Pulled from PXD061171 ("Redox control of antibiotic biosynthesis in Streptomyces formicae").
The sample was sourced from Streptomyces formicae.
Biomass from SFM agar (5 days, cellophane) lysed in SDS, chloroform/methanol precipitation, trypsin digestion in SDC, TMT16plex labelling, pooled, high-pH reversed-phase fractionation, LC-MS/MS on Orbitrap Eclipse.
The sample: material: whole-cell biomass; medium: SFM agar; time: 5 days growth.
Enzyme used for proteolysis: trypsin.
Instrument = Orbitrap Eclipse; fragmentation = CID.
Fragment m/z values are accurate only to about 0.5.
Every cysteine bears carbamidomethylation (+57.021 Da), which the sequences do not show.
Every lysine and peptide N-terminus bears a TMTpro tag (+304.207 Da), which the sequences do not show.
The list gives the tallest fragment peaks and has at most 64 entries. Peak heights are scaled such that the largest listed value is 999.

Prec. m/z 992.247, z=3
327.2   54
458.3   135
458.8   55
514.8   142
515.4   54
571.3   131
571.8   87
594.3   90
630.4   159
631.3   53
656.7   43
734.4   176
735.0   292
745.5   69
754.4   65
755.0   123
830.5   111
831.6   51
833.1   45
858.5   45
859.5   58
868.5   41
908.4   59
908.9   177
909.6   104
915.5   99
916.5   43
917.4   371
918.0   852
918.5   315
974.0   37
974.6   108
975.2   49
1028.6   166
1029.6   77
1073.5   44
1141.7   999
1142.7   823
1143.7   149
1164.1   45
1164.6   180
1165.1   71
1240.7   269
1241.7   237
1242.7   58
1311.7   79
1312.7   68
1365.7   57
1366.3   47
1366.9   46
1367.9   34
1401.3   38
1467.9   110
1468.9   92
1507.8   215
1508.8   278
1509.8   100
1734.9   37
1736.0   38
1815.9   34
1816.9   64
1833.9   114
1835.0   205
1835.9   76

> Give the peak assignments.
y(3)-H2O at 327.2, y(4) at 458.3, b(7)++ at 514.8, b(8)++ at 571.3, y(6) at 630.4, y(6) iso1 at 631.3, b(11)++ at 734.4, b(4) at 745.5, y(15)++ at 754.4, y(8) at 830.5, y(8) iso1 at 831.6, b(5) at 858.5, y(18)-NH3++ or y(18)-H2O++ at 908.9, b(6) at 915.5, y(18)++ at 918.0, y(19)++ at 974.0, b(7) at 1028.6, b(7) iso1 at 1029.6, b(8) at 1141.7, b(8) iso1 at 1142.7, y(11) at 1143.7, b(20)-H2O++ at 1164.1, y(12) at 1240.7, y(12) iso1 at 1241.7, y(13) at 1311.7, y(13) iso1 at 1312.7, b(10) at 1366.9, b(10) iso1 at 1367.9, b(11) at 1467.9, b(11) iso1 at 1468.9, y(15) at 1507.8, y(18)-H2O at 1815.9, y(18)-NH3 at 1816.9, y(18) at 1833.9

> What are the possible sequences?
IAQQIGLLPQTPVAPEAITVGDLVAR
Confidence: high, 99%
Runners-up: none

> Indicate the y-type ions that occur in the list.
y4, y6, y8, y11, y12, y13, y15, y18 and y19.

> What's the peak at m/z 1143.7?
Identity of m/z 1143.7: y(11) - the last 11 residues (EAITVGDLVAR), charge 1+.

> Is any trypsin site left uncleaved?
No, none.

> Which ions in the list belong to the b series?
b4, b5, b6, b7, b8, b10 and b11.